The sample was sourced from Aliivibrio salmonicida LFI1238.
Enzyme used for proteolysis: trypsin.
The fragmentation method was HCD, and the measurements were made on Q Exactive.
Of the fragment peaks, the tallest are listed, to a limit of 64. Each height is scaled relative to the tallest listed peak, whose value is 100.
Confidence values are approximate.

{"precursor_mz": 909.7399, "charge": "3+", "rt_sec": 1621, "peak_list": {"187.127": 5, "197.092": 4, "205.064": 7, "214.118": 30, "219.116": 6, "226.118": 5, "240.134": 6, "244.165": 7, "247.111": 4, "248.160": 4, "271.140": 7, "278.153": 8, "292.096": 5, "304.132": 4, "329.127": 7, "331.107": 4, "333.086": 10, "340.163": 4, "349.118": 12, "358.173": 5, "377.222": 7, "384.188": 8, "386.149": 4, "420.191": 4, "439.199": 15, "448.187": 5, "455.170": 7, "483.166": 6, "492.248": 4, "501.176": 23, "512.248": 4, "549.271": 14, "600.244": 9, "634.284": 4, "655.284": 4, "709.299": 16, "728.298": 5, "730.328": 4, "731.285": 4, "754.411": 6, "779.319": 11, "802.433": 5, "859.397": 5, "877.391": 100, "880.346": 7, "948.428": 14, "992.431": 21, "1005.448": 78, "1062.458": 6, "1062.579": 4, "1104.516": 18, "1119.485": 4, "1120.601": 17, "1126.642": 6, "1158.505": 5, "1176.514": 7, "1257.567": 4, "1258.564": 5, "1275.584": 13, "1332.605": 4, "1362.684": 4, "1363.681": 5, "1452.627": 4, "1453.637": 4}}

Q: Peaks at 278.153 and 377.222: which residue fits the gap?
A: The observed gap, 99.069, agrees with the residue mass of valine (V), 99.068.

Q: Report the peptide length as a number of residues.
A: 27 residues in total.

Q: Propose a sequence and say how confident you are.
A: NVGSFEKDDPSVGSGM(+15.99)VGAPAC(+57.02)GDVMK
Certainty: near certain

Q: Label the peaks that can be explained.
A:
y(2): 278.153
y(3): 377.222
y(4): 492.248
y(5): 549.271
y(6): 709.299
y(9): 948.428
y(10): 1005.448
y(11): 1104.516
y(15): 1452.627
b(2): 214.118
b(3): 271.140
b(4): 358.173
b(6): 634.284
b(9): 992.431
b(11): 1176.514
b(12): 1275.584
b(13): 1332.605
b(2)-NH3: 197.092
b(4)-H2O: 340.163
b(8)-H2O: 859.397
b(11)-H2O: 1158.505
b(12)-NH3: 1258.564
int(GM(+15.99)): 205.064
int(M(+15.99)V-CO): 219.116
int(GAP): 226.118
int(APA): 240.134
int(M(+15.99)V): 247.111
int(SGM(+15.99)): 292.096
int(GM(+15.99)V): 304.132
int(PAC(+57.02)): 329.127
int(C(+57.02)GD): 333.086
int(GSGM(+15.99)): 349.118
int(PAC(+57.02)G): 386.149
int(PAC(+57.02)GD): 501.176
int(PAC(+57.02)GDV): 600.244
y(15) isotope: 1453.637

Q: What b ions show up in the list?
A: b2, b3, b4, b6, b9, b11, b12 and b13.

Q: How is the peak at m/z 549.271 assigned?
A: m/z 549.271 = y(5); the last 5 residues (GDVMK), charge 1+.

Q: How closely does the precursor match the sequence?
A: Using the theoretical m/z of 909.7401, one obtains an error of -0.3 ppm.